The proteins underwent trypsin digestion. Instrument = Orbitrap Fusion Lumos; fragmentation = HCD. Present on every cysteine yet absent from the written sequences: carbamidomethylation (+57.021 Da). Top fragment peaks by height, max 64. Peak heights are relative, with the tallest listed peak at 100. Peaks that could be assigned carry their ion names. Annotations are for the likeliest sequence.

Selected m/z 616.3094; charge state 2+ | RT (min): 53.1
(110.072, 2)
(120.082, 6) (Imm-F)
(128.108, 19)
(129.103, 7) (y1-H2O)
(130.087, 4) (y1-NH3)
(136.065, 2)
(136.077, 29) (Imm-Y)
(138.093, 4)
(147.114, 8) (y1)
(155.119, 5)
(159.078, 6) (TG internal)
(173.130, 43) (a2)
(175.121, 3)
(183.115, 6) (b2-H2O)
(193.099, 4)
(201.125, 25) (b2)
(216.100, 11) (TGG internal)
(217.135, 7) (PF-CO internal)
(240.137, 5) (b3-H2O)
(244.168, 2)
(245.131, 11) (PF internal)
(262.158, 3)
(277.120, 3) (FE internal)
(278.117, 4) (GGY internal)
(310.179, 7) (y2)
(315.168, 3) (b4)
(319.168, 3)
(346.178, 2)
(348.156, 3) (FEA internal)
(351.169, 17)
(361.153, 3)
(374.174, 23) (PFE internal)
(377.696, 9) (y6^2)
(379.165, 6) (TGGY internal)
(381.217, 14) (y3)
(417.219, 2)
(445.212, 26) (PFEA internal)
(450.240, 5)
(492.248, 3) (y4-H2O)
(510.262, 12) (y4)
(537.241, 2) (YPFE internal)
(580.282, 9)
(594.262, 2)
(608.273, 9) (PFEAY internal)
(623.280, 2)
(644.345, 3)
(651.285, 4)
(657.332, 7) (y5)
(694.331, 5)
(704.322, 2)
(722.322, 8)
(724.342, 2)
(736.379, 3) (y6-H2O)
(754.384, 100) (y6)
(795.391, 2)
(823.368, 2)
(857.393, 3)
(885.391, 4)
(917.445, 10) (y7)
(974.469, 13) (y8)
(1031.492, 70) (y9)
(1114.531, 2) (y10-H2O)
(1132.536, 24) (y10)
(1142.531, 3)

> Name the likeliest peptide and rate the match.
VTGGYPFEAYK (confidence 0.99)

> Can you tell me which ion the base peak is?
m/z 754.384 is assigned as y6, that is, the last 6 residues (PFEAYK), charge 1+.

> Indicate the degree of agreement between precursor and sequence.
The mass error is +9.9 ppm, as the calculated m/z is 616.3033.

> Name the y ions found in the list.
y1, y2, y3, y4, y5, y6, y7, y8, y9 and y10.